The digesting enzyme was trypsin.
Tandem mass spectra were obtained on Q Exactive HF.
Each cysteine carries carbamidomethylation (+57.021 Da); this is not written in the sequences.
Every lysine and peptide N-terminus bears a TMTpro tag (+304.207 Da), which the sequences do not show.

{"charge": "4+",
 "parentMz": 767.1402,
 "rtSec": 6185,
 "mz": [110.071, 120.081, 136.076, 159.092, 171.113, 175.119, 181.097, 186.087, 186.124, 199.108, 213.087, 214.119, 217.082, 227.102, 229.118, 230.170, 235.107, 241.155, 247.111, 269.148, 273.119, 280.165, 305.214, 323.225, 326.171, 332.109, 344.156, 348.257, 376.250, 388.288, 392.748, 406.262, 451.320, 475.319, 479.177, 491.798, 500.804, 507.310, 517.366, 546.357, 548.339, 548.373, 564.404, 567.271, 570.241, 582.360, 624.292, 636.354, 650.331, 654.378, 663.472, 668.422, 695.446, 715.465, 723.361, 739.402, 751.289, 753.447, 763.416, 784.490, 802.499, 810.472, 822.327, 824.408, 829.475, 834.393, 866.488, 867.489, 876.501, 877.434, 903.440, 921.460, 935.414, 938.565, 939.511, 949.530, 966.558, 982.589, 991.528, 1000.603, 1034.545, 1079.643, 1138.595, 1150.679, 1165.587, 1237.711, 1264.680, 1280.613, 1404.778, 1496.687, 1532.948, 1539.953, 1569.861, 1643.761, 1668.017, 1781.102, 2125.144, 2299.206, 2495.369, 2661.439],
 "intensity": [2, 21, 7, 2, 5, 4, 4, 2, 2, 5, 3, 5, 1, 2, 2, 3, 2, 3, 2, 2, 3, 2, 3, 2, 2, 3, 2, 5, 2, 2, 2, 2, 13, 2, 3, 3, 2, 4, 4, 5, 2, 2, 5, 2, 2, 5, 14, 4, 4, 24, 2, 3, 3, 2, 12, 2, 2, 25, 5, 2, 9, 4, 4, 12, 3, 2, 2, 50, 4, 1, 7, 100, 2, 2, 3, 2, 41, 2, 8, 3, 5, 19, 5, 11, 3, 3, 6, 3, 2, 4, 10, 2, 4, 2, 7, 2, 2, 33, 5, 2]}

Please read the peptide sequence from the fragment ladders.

The precursor appears at m/z 767.1402 with charge 4+; its neutral mass is 3064.532 Da.

We read the y series from the C-terminus, starting from water plus a proton (19.018):
y1 175.119: +156.101 = R
y ion 567.271: +392.152 = a stretch of undetermined residues
y ion 624.292: +57.021 = G
y ion 723.361: +99.069 = V
y ion 824.408: +101.047 = T
y ion 921.460: +97.052 = P
y ion 1034.545: +113.085 = L/I
y ion 1165.587: +131.042 = M
y ion 1280.613: +115.026 = D
y ion 1496.687: +216.074 = possibly D + T, or E + S (order not shown)
y ion 1643.761: +147.074 = F
Delta (MH+ - last y): 1421.78 = a stretch of undetermined residues

b series, N-terminal end first, starting from the mass of a proton (1.007):
b1 406.262: +405.255 = T with the terminal +304.21
b2 507.310: +101.048 = T
b3 654.378: +147.068 = F
b4 753.447: +99.069 = V
b5 867.489: +114.042 = N
b6 966.558: +99.069 = V
b7 1079.643: +113.085 = L/I
b8 1150.679: +71.036 = A
b9 1237.711: +87.032 = S
b ion 1569.861: +332.150 = a stretch of undetermined residues

Between the cleavages of b 1237.711 and y 1643.761, by the precursor mass: 185.07 = possibly A + N, or G + Q (order not shown)

Together the steps give TTFVNVLAS[185.07]F[216.074]DMLPTVG[392.152]R, with each open stretch written as its mass. L = Leu or Ile.

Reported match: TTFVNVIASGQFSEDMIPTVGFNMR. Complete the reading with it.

GQ accounts for the 185.07 gap (calc. 185.080).
SE accounts for the 216.074 gap (calc. 216.075).
FNM accounts for the 392.152 gap (calc. 392.152).
Its calculated mass is 3064.532 Da, and the precursor gives 3064.532.

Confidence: 99%
Interpreted peaks:
m/z 120.081: immonium F
m/z 171.113: internal-PT-CO
m/z 175.119: y1
m/z 181.097: internal-PT-H2O
m/z 186.087: internal-GQ
m/z 186.124: internal-VN-CO
m/z 199.108: internal-PT
m/z 214.119: internal-VN
m/z 217.082: internal-SE
m/z 235.107: internal-FS
m/z 273.119: internal-SGQ
m/z 305.214: whole tag
m/z 332.109: internal-SED
m/z 344.156: internal-ASGQ
m/z 406.262: b1
m/z 479.177: internal-FSED
m/z 507.310: b2
m/z 567.271: y4
m/z 624.292: y5
m/z 654.378: b3
m/z 723.361: y6
m/z 753.447: b4
m/z 824.408: y7
m/z 867.489: b5
m/z 921.460: y8
m/z 938.565: a6
m/z 949.530: b6-NH3
m/z 966.558: b6
m/z 1034.545: y9
m/z 1079.643: b7
m/z 1150.679: b8
m/z 1165.587: y10
m/z 1237.711: b9
m/z 1280.613: y11
m/z 1404.778: b11-H2O
m/z 1496.687: y13
m/z 1569.861: b12
m/z 1643.761: y14